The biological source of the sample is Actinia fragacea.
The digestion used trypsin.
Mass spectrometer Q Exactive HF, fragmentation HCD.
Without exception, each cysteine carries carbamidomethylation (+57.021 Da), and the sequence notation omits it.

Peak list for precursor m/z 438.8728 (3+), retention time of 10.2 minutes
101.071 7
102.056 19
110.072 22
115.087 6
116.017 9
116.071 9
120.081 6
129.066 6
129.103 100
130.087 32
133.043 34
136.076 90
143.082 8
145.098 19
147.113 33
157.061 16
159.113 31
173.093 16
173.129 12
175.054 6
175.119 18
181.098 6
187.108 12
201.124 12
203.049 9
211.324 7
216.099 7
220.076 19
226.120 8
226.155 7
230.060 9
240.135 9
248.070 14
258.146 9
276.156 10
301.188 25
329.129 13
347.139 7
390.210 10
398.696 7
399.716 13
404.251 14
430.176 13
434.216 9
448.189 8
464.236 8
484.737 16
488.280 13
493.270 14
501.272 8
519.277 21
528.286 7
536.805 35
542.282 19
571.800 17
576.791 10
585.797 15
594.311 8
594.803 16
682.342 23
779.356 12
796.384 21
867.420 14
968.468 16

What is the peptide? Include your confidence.
CSVTANYDKEK 99%

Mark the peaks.
147.113 -> y1+, 276.156 -> y2+, 404.251 -> y3+, 519.277 -> y4+, 682.342 -> y5+, 796.384 -> y6+, 398.696 -> y6++, 867.420 -> y7+, 434.216 -> y7++, 968.468 -> y8+, 484.737 -> y8++, 248.070 -> b2+, 347.139 -> b3+, 448.189 -> b4+, 129.103 -> y1-H2O+, 130.087 -> y1-NH3+, 258.146 -> y2-H2O+, 501.272 -> y4-H2O+, 779.356 -> y6-NH3+, 230.060 -> b2-H2O+, 329.129 -> b3-H2O+, 430.176 -> b4-H2O+, 133.043 -> a1+, 220.076 -> a2+, 145.098 -> int. TA-CO, 159.113 -> int. SV-CO, 173.093 -> int. TA, 173.129 -> int. VT-CO, 187.108 -> int. SV, 201.124 -> int. VT, 102.056 -> immonium E, 136.076 -> immonium Y

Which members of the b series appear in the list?
b2, b3 and b4.

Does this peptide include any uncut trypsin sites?
n = 1; after K9.

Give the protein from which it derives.
Epididymal sperm-binding protein 1-like (LOC116287957, A0A6P8HCV8, Actinia tenebrosa), residues 277 to 287.

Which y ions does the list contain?
y1, y2, y3, y4, y5, y6, y7 and y8.